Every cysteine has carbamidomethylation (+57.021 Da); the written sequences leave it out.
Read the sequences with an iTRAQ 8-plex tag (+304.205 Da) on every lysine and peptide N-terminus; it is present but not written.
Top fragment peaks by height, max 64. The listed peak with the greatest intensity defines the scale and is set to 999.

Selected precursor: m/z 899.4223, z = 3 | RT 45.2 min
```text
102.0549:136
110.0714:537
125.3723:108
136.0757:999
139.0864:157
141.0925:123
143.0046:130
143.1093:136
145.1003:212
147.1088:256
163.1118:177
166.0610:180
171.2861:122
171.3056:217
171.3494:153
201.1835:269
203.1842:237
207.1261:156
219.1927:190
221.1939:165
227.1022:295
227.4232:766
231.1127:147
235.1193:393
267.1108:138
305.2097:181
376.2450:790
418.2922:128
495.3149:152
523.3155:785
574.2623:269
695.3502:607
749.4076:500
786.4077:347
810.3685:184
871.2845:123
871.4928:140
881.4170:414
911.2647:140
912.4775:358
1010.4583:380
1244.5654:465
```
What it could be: {"AFPEYFTYEPHEADATQGYR": 0.99}
Explained intensity: 61%; Bonds covered: 10 of 19; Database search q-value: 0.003; Precursor neutral mass: 2695.245 Da; Order taken from the database: P3-E4, F6-E9, A15-R20
Peaks accounted for:
102.0549: immonium E
110.0714: immonium H
136.0757: immonium Y
207.1261: int(PH-CO)
227.1022: int(PE)
235.1193: int(PH)
267.1108: int(HE)
376.2450: b1
495.3149: a2
523.3155: b2
574.2623: y10++
695.3502: y6
749.4076: b4
810.3685: y7
881.4170: y8
912.4775: b5
1010.4583: y9
1244.5654: y11

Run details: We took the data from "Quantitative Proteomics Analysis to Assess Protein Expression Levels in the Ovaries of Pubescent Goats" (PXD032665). Material from Capra hircus was analysed. The sample: strain: Anhui white goat; material: ovary; itraq mix: prepubertal and pubertal ovaries. Enzyme: trypsin. Instrument | Q Exactive HF.